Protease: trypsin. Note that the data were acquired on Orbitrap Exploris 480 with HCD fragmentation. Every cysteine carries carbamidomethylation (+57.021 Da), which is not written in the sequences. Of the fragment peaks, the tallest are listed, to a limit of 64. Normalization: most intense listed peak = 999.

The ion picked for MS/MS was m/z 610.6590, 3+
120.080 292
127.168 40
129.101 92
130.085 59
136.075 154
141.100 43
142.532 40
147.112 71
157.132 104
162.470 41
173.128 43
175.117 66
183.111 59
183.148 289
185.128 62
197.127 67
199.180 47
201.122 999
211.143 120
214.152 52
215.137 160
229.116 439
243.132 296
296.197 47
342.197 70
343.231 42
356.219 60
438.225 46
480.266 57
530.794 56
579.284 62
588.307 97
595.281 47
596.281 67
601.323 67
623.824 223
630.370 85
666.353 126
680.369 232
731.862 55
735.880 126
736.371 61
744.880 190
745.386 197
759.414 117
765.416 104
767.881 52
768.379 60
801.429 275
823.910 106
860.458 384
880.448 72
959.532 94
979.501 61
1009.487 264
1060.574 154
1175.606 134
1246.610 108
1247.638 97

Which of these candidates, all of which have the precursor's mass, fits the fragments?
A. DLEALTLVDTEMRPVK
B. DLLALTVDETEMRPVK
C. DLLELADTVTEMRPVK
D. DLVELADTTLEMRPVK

Answer: C, DLLELADTVTEMRPVK. Series b and y, matched ions: 7 for A, 9 for B, 17 for C and 6 for D.

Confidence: 0.99
What each peak is:
* 129.101 = y1-18
* 130.085 = y1-17
* 147.112 = y1
* 157.132 = internal LA-28
* 185.128 = internal LA
* 197.127 = internal PV
* 201.122 = a2
* 215.137 = internal LE-28
* 229.116 = b2
* 243.132 = internal LE
* 342.197 = b3
* 343.231 = y3
* 480.266 = y8^2
* 530.794 = y9^2
* 588.307 = y10^2
* 623.824 = y11^2
* 630.370 = y5
* 680.369 = y12^2
* 735.880 = y13-18^2
* 736.371 = y13-17^2
* 744.880 = y13^2
* 745.386 = y13^2 M+1
* 759.414 = y6
* 801.429 = y14^2
* 860.458 = y7
* 959.532 = y8
* 1060.574 = y9
* 1175.606 = y10